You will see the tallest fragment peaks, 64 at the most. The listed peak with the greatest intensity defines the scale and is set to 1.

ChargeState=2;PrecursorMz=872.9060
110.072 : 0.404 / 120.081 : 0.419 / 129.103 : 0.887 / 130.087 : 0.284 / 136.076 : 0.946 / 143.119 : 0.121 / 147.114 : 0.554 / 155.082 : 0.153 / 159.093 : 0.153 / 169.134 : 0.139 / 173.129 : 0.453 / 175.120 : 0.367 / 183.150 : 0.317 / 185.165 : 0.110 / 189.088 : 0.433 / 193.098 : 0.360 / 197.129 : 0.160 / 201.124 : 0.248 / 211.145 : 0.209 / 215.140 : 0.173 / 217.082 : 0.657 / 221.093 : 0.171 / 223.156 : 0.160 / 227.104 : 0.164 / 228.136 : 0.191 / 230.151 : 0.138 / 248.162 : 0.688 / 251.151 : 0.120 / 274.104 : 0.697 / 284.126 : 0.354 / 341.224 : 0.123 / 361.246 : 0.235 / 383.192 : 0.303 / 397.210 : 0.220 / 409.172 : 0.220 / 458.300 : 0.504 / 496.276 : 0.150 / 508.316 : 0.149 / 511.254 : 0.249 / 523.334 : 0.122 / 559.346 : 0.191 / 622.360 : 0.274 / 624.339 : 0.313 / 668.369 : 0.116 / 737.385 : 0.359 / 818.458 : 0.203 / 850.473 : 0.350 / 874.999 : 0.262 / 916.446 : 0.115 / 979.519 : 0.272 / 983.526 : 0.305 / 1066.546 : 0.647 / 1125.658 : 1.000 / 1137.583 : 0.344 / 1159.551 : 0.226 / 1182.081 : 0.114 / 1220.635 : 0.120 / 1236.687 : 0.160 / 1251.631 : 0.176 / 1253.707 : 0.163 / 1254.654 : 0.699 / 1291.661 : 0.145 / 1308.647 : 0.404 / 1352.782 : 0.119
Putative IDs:
1. SEGYGNASEIDNFLTK (prob. 99%)
Chemical formula: C75H113N19O29
Calculated mass: 1743.7952 Da
Mass error: +1.3 ppm
Share of listed intensity explained: 50%
Backbone bonds with an ion: 14 of 15
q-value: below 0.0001
Precursor neutral mass: 1743.797 Da
Order not fixed by the main ion series: S1-E2
Peaks accounted for:
ion	m/z
y1	147.114
y2	248.162
y3	361.246
y4	508.316
y5	622.360
y6	737.385
y7	850.473
y8	979.519
y9	1066.546
y10	1137.583
y11	1251.631
y12	1308.647
b2	217.082
b3	274.104
y1-18	129.103
y1-17	130.087
y2-18	230.151
a2	189.088
int GY-28	193.098
int LT-18	197.129
int LT	215.140
int GY	221.093
imm(F)	120.081
imm(Y)	136.076

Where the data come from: Digestion: trypsin. Tandem mass spectra were obtained by HCD.